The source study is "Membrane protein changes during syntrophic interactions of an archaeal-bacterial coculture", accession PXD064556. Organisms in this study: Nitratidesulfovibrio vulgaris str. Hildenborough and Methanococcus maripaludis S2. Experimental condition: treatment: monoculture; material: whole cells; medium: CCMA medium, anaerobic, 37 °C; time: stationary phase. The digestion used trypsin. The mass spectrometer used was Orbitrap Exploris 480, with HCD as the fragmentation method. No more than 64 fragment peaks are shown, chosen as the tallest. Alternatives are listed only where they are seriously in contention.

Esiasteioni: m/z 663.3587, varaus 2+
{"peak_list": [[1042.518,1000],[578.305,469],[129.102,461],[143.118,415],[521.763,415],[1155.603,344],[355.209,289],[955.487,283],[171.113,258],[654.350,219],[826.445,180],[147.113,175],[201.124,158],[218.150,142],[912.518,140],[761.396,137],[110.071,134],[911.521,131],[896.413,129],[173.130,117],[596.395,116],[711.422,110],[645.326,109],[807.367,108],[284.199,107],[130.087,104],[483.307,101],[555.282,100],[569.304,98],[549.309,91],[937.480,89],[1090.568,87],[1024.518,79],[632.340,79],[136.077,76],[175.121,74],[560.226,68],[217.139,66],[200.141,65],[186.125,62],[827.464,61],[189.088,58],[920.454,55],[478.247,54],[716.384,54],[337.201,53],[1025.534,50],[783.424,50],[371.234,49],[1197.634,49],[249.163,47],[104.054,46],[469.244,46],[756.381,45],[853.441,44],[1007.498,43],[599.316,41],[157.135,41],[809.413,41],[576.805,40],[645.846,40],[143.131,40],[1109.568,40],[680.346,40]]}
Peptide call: GIISEDDLKHAK
Confidence: 0.99
Modified residues: none; Calculated monoisotopic mass: 1324.6987 Da; Precursor mass error: +3.1 ppm; Cleavages seen: 10 of 11; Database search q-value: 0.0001; Source protein: Selenide, water dikinase (selD, P60820); Position in protein: 22-33; Measured neutral mass: 1324.703 Da; Order taken from the database: G1-I2
Peak annotations:
1042.52: y9
578.31: y10^2
129.10: y1-H2O
143.12: a2
521.76: y9^2
1155.60: y10
355.21: y3
955.49: y8
171.11: b2
654.35: p-H2O^2
826.45: y7
147.11: y1
201.12: y2-NH3
218.15: y2
110.07: immonium H
596.40: y5
711.42: y6
284.20: b3
130.09: y1-NH3
483.31: y4
569.30: y10-H2O^2
937.48: y8-H2O
1024.52: y9-H2O
200.14: y2-H2O
478.25: y8^2
337.20: y3-H2O
371.23: b4
469.24: y8-H2O^2
809.41: y7-NH3